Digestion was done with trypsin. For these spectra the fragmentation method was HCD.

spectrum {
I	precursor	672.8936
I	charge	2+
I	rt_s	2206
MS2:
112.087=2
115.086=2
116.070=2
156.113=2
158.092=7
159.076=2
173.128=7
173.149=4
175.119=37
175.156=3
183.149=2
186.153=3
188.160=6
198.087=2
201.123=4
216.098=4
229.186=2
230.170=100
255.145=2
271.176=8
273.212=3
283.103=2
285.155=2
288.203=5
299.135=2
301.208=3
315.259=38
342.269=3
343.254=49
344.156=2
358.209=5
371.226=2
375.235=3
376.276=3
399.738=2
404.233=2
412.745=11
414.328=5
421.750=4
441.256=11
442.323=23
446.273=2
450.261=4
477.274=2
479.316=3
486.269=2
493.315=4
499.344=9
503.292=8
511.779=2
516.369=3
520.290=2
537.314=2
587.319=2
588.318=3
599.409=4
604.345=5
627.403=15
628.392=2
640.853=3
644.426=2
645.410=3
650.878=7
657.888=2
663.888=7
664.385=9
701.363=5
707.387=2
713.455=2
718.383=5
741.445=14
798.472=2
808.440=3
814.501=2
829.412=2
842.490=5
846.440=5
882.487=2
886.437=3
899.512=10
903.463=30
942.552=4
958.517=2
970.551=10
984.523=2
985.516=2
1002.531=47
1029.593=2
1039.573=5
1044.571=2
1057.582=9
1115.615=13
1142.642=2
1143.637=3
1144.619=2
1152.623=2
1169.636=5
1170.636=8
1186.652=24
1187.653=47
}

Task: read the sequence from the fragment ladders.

The precursor m/z of 672.8936 at charge 2+ translates to a neutral mass of 1343.773 Da.

Reading from the C-terminal end, the y series starts at water plus a proton (19.018):
y1 175.119: +156.101 = R
y2 288.203: +113.084 = L/I
y3 375.235: +87.032 = S
y4 446.273: +71.038 = A
y5 503.292: +57.019 = G
y6 604.345: +101.053 = T
y7 718.383: +114.038 = N
y8 846.440: +128.057 = Q
y9 903.463: +57.023 = G
y10 1002.531: +99.068 = V
The gap from the last y ion to the whole peptide (MH+) is 342.25, which corresponds to L/I with the terminal +229.16

b-ion series, N-terminus onward, starting at 1.007 (a proton):
b1 343.254: +342.247 = L/I with the terminal +229.16
b2 442.323: +99.069 = V
b3 499.344: +57.021 = G
b4 627.403: +128.059 = Q
b5 741.445: +114.042 = N
b6 842.490: +101.045 = T
b7 899.512: +57.022 = G
b8 970.551: +71.039 = A
b9 1057.582: +87.031 = S
From the last b ion up to MH+ less water: 269.19 = possibly L/I + R (order not shown)

Match: [TMT6plex]-IVGQNTGASLR, calculated mass 1343.772 Da. The mass differences alone cannot distinguish L from I.

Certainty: confident, 99%
Matched peaks:
112.087,immonium R-NH3
158.092,y1-NH3
159.076,internal TG
173.128,internal SL-CO
175.119,y1
198.087,internal NT-H2O
201.123,internal SL
216.098,internal NT
230.170,whole tag
271.176,y2-NH3
285.155,internal VGQ
288.203,y2
315.259,a1
343.254,b1
344.156,internal QNT
358.209,y3-NH3
375.235,y3
414.328,a2
442.323,b2
446.273,y4
486.269,y5-NH3
499.344,b3
503.292,y5
587.319,y6-NH3
599.409,a4
604.345,y6
627.403,b4
663.888,p-H2O++
664.385,p-NH3++
701.363,y7-NH3
713.455,a5
718.383,y7
741.445,b5
814.501,a6
829.412,y8-NH3
842.490,b6
846.440,y8
882.487,b7-NH3
886.437,y9-NH3
899.512,b7
903.463,y9
942.552,a8
970.551,b8
984.523,y10-H2O
1002.531,y10
1029.593,a9
1039.573,b9-H2O
1057.582,b9
Probably co-isolated: [TMT6plex]-AFTTGTPPAPR (2+, m/z 672.88): y5 537.314, b5 707.387, b6 808.440, b10 1170.636